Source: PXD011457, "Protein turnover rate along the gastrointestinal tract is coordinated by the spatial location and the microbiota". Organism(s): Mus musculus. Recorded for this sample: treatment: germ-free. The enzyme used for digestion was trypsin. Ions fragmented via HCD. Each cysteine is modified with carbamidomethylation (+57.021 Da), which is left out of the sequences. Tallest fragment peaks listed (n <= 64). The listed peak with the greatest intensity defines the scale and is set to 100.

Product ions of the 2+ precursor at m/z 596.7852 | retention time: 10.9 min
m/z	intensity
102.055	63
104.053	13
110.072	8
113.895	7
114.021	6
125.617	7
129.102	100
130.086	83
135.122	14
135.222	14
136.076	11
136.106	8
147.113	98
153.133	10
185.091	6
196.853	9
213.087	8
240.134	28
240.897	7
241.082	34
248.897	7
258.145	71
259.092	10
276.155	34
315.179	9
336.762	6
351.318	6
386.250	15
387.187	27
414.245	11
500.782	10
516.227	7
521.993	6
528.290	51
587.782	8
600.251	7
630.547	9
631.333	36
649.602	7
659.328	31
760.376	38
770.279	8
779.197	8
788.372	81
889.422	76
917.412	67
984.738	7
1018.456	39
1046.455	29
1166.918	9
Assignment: RSAVNMEEEK
Confidence in the match: 99%
Close rivals: n/a
Modified residues: none
Monoisotopic mass: 1191.5554 Da
Precursor mass error: +0.4 ppm
Taxon: Mus musculus
Measured neutral mass: 1191.556 Da
Residues whose order the peaks leave open: R1-A3
Matched peaks: immonium E 102.055; immonium M 104.053; y1-H2O 129.102; y1-NH3 130.086; y1 147.113; int(EE-H2O) 241.082; y2-H2O 258.145; int(EE) 259.092; y2 276.155; b3 315.179; a4 386.250; y3-H2O 387.187; b4 414.245; y4-H2O 516.227; b5 528.290; prec-H2O(2+) 587.782; a6 631.333; b6 659.328; a7 760.376; b7 788.372; a8 889.422; b8 917.412; y9-H2O 1018.456; b9 1046.455